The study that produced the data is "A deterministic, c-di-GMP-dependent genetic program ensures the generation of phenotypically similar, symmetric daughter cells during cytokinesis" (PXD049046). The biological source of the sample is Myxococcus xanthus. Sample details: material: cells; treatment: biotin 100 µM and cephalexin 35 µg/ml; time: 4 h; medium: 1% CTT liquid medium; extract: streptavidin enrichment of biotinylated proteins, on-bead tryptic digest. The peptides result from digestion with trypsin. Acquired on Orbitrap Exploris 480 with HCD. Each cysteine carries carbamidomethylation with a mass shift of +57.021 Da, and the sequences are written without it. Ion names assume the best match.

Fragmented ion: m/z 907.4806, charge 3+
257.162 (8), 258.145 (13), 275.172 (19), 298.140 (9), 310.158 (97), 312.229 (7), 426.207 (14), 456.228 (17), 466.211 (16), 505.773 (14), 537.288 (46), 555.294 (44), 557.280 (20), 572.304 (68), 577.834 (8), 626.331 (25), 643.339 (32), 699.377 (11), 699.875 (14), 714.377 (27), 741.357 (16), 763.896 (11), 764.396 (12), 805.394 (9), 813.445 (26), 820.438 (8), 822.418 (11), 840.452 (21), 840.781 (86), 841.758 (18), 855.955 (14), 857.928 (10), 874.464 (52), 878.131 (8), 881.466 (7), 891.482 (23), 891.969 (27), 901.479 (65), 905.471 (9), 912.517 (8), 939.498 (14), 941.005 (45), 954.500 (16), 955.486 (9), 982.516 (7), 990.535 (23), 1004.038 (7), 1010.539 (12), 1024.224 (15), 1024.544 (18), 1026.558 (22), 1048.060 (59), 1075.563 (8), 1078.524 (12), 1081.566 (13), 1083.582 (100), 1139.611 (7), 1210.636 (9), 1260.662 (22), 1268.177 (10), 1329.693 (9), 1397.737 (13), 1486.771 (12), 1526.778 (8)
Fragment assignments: 257.162 [y2-H2O] | 258.145 [y2-NH3] | 275.172 [y2] | 298.140 [internal PAE] | 456.228 [internal TK(bio)] | 505.773 [b8^2+] | 537.288 [b3-H2O] | 555.294 [b3] | 572.304 [y5] | 577.834 [y11^2+] | 626.331 [b4] | 643.339 [y6] | 699.377 [y14^2+] | 699.875 [y14^2+ 13C] | 714.377 [y7] | 741.357 [b5] | 763.896 [y15^2+] | 764.396 [y15^2+ 13C] | 813.445 [y8] | 820.438 [y16^2+] | 822.418 [b6-H2O] | 840.781 [y23^3+] | 855.955 [y17^2+] | 874.464 [y24^3+] | 891.482 [y18^2+] | 901.479 [precursor-H2O^3+] | 912.517 [y9] | 939.498 [b7] | 941.005 [y19^2+] | 954.500 [b17^2+] | 990.535 [y20^2+] | 1004.038 [b18^2+] | 1010.539 [b8] | 1026.558 [y10] | 1048.060 [y21^2+] | 1081.566 [b9] | 1083.582 [y22^2+] | 1260.662 [y23^2+] | 1397.737 [y14] | 1526.778 [y15]
Potential peptides: {"VTK(bio)ADVVAALEGGEKNVVAAPAEQK": 0.90}
PTMs: biotinylation on K3
Formula: C118H198N32O39S
Monoisotopic mass: 2719.4215 Da
Precursor mass error: -0.5 ppm
Matched intensity: 73%
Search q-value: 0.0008
Neutral mass: 2719.420 Da